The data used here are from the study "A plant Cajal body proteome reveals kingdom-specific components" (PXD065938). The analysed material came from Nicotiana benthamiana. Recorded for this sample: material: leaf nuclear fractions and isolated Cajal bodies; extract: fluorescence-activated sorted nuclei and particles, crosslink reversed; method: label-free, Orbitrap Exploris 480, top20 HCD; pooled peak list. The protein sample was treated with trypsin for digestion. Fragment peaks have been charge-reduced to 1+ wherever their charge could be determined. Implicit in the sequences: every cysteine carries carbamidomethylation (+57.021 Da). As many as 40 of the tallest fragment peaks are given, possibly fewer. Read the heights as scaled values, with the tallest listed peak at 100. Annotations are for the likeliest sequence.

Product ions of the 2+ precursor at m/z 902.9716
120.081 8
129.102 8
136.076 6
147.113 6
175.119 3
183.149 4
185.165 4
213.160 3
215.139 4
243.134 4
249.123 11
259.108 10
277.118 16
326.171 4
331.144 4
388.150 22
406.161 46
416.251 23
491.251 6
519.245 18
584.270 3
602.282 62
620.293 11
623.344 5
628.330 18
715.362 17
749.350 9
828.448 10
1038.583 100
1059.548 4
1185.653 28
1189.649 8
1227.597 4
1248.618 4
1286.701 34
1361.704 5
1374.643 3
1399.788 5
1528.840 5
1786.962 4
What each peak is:
- y1+, 147.113
- y4+, 416.251
- y6+, 628.330
- y7+, 715.362
- y8+, 828.448
- y10+, 1038.583
- y11+, 1185.653
- y12+, 1286.701
- y13+, 1399.788
- y14+, 1528.840
- b2+, 277.118
- b3+, 406.161
- b4+, 519.245
- b5+, 620.293
- y1-H2O+, 129.102
- b2-H2O+, 259.108
- b3-H2O+, 388.150
- b5-H2O+, 602.282
- b6-H2O+, 749.350
- a2+, 249.123
- a4+, 491.251
- internal IT, 215.139
- internal EI, 243.134
- internal PILSPD, 623.344
- F immonium, 120.081
- Y immonium, 136.076
Top hit: [Delta:H(2)C(2)]-YSEITFPILSPDPATK
ID confidence: probable
Calculated monoisotopic mass: 1803.9295 Da
Error: -0.5 ppm
Backbone bonds with an ion: 10 of 15